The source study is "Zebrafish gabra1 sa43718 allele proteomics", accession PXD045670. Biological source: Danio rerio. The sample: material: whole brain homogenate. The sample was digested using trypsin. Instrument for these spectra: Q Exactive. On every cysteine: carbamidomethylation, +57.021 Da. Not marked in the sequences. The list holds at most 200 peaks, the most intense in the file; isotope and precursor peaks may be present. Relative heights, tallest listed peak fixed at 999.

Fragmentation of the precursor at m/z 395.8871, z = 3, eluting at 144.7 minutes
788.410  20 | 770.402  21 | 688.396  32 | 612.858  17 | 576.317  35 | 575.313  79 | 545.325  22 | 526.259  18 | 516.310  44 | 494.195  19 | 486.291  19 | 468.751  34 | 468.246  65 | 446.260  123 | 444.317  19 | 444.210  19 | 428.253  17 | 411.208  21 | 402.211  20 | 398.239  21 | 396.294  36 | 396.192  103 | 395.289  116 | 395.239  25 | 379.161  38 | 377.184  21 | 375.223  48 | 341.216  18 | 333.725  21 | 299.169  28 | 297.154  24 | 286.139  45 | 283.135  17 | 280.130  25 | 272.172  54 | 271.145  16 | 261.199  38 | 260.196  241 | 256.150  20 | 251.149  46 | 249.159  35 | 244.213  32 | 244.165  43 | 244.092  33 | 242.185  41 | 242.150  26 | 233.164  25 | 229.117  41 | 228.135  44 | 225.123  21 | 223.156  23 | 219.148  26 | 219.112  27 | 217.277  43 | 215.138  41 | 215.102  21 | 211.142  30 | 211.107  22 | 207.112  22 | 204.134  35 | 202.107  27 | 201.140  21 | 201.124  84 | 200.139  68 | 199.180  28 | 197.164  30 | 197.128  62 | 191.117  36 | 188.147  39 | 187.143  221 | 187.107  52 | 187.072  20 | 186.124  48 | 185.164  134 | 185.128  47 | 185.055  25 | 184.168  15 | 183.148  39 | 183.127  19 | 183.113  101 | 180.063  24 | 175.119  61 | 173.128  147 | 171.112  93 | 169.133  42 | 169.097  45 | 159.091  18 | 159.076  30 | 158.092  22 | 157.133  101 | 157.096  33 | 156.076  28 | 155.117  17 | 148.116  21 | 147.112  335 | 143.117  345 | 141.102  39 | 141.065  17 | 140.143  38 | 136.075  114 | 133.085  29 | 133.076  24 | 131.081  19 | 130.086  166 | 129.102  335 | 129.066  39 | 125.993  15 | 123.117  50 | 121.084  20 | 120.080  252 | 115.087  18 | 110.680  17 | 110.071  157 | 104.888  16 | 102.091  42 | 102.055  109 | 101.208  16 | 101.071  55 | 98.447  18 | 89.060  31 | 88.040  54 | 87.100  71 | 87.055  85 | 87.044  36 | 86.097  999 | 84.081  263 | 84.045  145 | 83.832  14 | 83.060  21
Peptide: GLAGVENVADLK
ID confidence: 99%
Modified residues: none | Molecular formula: C51H88N14O18 | Theoretical neutral mass: 1184.6401 Da | Precursor error: -0.5 ppm | Intensity explained: 47% | Neutral mass: 1184.639 Da | Order not shown by the fragments: G1-L2, E6-N7
Interpreted peaks:
ion	m/z
imm. E-H2O	84.045
imm. K-NH3	84.081
imm. L/I	86.097
imm. N	87.055
imm. L/I isotope	87.100
imm. D	88.040
imm. E	102.055
y(1)-H2O	129.102
y(1)-NH3	130.086
a(2)	143.117
y(1)	147.112
y(1) isotope	148.116
b(2)	171.112
int(AGV)	228.135
b(3)	242.150
y(2)-H2O	242.185
y(2)	260.196
y(2) isotope	261.199
int(GVE)	286.139
b(4)	299.169
int(LAGV)	341.216
y(3)	375.223
b(5)	398.239
y(4)-H2O	428.253
y(4)	446.260
y(5)	545.325
y(7)-H2O	770.402
y(7)	788.410